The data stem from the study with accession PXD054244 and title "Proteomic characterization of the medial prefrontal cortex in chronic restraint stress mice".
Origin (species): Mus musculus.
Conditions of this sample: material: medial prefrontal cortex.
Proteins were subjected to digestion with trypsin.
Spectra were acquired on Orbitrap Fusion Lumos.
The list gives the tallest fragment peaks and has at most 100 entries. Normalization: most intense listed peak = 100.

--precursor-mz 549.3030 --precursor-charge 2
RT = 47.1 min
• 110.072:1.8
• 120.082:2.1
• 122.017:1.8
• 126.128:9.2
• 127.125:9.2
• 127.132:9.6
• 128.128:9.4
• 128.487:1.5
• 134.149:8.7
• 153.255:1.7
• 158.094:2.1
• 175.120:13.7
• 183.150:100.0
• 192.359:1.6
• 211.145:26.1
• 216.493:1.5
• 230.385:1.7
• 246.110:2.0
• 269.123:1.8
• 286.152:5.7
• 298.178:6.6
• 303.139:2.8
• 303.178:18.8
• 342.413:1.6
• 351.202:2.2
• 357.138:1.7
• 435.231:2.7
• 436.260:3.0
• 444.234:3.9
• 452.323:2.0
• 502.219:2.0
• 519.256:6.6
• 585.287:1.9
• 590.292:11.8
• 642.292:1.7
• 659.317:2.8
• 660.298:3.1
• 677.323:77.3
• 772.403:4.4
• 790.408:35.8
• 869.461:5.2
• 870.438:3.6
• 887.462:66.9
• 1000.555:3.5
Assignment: PLPLSASEQR
Estimated confidence: high
Mods: none; Calculated monoisotopic mass: 1096.5877 Da; Mass error: +3.4 ppm; Explained intensity: 83%; Backbone bonds with an ion: 8 of 9; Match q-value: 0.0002; Species: Mus musculus; Precursor neutral mass: 1096.591 Da; Order taken from the database: S7-E8
Labelled peaks:
m/z 158.094: y1-NH3
m/z 175.120: y1
m/z 183.150: a2
m/z 211.145: b2
m/z 246.110: int(SAS)
m/z 286.152: y2-NH3
m/z 298.178: int(PLS)
m/z 303.178: y2
m/z 435.231: y8-H2O++
m/z 444.234: y8++
m/z 519.256: y4
m/z 585.287: int(PLSASE)
m/z 590.292: y5
m/z 659.317: y6-H2O
m/z 660.298: y6-NH3
m/z 677.323: y6
m/z 772.403: y7-H2O
m/z 790.408: y7
m/z 870.438: y8-NH3
m/z 887.462: y8
m/z 1000.555: y9